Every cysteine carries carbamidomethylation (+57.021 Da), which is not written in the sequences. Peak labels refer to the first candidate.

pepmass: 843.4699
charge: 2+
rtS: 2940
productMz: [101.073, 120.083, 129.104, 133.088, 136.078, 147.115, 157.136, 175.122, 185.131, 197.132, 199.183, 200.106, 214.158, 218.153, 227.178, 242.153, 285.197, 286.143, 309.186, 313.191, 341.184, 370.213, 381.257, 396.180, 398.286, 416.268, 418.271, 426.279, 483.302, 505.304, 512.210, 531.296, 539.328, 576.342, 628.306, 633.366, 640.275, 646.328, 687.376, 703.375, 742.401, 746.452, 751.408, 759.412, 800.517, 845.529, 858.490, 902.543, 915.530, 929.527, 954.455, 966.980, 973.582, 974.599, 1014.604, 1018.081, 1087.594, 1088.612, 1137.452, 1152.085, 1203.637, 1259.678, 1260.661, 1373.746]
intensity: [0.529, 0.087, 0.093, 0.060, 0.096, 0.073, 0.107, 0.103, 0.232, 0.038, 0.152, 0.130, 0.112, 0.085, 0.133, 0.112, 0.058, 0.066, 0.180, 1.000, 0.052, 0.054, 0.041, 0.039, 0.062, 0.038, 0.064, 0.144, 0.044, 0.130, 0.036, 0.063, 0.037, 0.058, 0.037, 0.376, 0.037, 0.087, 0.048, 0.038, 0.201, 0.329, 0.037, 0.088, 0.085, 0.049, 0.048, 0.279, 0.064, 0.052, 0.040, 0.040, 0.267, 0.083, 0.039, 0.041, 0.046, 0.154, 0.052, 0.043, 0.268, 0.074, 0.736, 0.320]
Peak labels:
147.115 → y1
218.153 → y2
418.271 → y4
505.304 → y5
576.342 → y6
633.366 → y7
746.452 → y8
845.529 → y9
902.543 → y10
973.582 → y11
1088.612 → y12
1203.637 → y13
1260.661 → y14
1373.746 → y15
687.376 → y15++
751.408 → y16++
185.131 → b2
313.191 → b3
426.279 → b4
483.302 → b5
129.104 → y1-H2O
742.401 → y16-H2O++
157.136 → a2
285.197 → a3
200.106 → int. AQ
214.158 → int. QL-CO
242.153 → int. QL
286.143 → int. LGN(+0.98)
370.213 → int. AQLG
101.073 → imm. Q
Top candidate: LAQLGN(+0.98)DAGVIGASSLAK
Certainty: 99%
Also possible: none found
Molecular formula: C72H124N20O26
Theoretical neutral mass: 1684.8996 Da
Backbone bonds with an ion: 15 of 17
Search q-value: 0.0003

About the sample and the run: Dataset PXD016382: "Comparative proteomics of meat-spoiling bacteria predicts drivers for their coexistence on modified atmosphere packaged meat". Recorded for this sample: material: bacterial cells; medium: meat simulation medium; time: exponential growth phase. Proteins were proteolysed with trypsin. Fragmentation by HCD; spectra measured on Q Exactive HF-X.